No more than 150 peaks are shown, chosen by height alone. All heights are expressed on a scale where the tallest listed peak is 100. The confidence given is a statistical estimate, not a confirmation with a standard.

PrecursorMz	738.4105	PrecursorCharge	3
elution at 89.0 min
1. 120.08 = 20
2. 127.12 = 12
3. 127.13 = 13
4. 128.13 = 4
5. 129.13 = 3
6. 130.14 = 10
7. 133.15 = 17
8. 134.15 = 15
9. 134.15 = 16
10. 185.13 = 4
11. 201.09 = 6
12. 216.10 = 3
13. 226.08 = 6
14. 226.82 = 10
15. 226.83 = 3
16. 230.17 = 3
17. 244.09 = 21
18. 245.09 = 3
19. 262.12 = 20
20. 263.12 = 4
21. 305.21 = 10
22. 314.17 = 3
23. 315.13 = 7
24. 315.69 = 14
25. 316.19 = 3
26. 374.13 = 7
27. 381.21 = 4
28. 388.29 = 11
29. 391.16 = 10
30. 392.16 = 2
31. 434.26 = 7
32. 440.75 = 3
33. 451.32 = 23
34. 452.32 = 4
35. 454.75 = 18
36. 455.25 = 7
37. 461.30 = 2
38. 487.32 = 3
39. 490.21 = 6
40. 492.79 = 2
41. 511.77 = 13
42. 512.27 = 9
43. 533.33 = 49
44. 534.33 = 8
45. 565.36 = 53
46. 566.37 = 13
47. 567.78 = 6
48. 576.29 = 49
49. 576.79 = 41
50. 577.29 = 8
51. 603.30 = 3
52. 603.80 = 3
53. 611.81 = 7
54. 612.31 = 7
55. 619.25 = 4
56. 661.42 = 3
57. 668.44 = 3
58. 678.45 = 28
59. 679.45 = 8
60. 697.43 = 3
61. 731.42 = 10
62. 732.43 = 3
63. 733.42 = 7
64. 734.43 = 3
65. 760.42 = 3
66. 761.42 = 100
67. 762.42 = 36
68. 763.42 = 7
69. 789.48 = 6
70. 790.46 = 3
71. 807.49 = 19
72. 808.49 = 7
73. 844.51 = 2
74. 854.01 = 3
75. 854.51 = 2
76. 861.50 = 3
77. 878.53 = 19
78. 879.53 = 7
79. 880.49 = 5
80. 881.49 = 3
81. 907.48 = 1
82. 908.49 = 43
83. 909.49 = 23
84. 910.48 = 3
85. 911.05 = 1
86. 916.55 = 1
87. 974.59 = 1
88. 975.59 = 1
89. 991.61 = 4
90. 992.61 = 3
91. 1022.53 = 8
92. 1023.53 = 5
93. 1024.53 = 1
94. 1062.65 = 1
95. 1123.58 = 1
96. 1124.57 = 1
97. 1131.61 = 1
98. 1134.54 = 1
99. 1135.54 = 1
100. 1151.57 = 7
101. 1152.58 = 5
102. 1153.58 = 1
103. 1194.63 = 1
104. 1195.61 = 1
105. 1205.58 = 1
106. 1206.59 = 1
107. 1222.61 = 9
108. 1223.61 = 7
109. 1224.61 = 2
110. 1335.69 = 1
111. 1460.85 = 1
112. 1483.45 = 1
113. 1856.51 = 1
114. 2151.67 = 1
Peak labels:
451.32: y1
565.36: y2
678.45: y3
807.49: y4
878.53: y5
991.61: y6
1062.65: y7
434.26: b1
533.33: b2
761.42: b4
908.49: b5
1022.53: b6
1151.57: b7
1222.61: b8
1335.69: b9
661.42: y3-NH3
789.48: y4-H2O
790.46: y4-NH3
861.50: y5-NH3
974.59: y6-NH3
1134.54: b7-NH3
1205.58: b8-NH3
733.42: a4
880.49: a5
1123.58: a7
185.13: internal AL
201.09: internal EA
216.10: internal NE-CO
226.08: internal NE-H2O
244.09: internal NE
262.12: internal FN
314.17: internal EAL
315.13: internal NEA
391.16: internal FNE
490.21: internal PMFN
619.25: internal PMFNE
120.08: imm(F)
305.21: tag ion
127.12: tag reporter
127.13: tag reporter
128.13: tag reporter
129.13: tag reporter
130.14: tag reporter
133.15: tag reporter
134.15: tag reporter
134.15: tag reporter
245.09: internal NE 13C
263.12: internal FN 13C
392.16: internal FNE 13C
452.32: y1 13C
534.33: b2 13C
566.37: y2 13C
679.45: y3 13C
734.43: a4 13C
762.42: b4 13C
763.42: b4 13C2
808.49: y4 13C
879.53: y5 13C
881.49: a5 13C
909.49: b5 13C
975.59: y6-NH3 13C
992.61: y6 13C
1023.53: b6 13C
1024.53: b6 13C2
1135.54: b7-NH3 13C
1152.58: b7 13C
1153.58: b7 13C2
1206.59: b8-NH3 13C
1223.61: b8 13C
1224.61: b8 13C2
First choice: [+304.2071]-T[+27.9949]VPMFNEALAELNK[+304.2071] (90%)
Elemental formula: C87[13C]14H163N19[15N]4O29S
Monoisotopic mass: 2212.2059 Da
Precursor mass error: +1.7 ppm

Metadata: The enzyme used for digestion was trypsin. Instrument of acquisition: Orbitrap Fusion Lumos.